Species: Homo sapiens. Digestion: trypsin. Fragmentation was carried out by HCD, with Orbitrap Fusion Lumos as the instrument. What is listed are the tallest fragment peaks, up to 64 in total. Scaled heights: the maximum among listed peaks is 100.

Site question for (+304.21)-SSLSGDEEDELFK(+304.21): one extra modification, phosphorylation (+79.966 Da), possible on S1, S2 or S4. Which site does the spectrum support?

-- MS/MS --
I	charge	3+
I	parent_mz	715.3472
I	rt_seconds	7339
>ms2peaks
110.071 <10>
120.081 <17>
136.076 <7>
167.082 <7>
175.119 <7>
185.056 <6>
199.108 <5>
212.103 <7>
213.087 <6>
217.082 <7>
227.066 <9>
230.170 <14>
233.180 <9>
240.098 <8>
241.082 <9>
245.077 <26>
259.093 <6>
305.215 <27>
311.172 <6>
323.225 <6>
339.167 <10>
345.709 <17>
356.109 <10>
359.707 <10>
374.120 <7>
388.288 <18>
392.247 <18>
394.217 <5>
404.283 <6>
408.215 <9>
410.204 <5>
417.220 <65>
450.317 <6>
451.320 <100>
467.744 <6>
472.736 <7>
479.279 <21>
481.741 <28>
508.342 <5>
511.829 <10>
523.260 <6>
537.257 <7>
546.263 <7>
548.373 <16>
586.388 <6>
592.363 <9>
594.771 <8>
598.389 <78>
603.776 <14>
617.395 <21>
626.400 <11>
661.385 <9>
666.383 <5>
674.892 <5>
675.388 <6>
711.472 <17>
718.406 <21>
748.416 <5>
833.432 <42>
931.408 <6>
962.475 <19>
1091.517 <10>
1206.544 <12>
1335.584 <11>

The site is S4, and the peptide is written (+304.21)-SSLS(+79.97)GDEEDELFK(+304.21). The ion evidence from b2 at 479.279 and b3 at 592.363 matches a modified S4 and not a modification on S2. When tested against b1 at 392.247, b2 at 479.279 and b3 at 592.363, the placement at S4 holds and the placement at S1 does not.

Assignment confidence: 99%
Peak assignments: 451.32 y1, 598.39 y2, 833.43 b6-H3PO4, 305.22 intact tag, 245.08 DE internal, 718.41 b5-H3PO4, 479.28 b2, 962.48 b7-H3PO4, 392.25 b1, 120.08 immonium F, 711.47 y3, 1206.54 b9-H3PO4, 1335.58 b10-H3PO4, 356.11 DEE-H2O internal, 1091.52 b8-H3PO4, 241.08 EE-H2O internal, 592.36 b3, 227.07 DE-H2O internal, 661.39 b4-H3PO4, 217.08 DE-CO internal, 374.12 DEE internal, 259.09 EE internal, 931.41 b6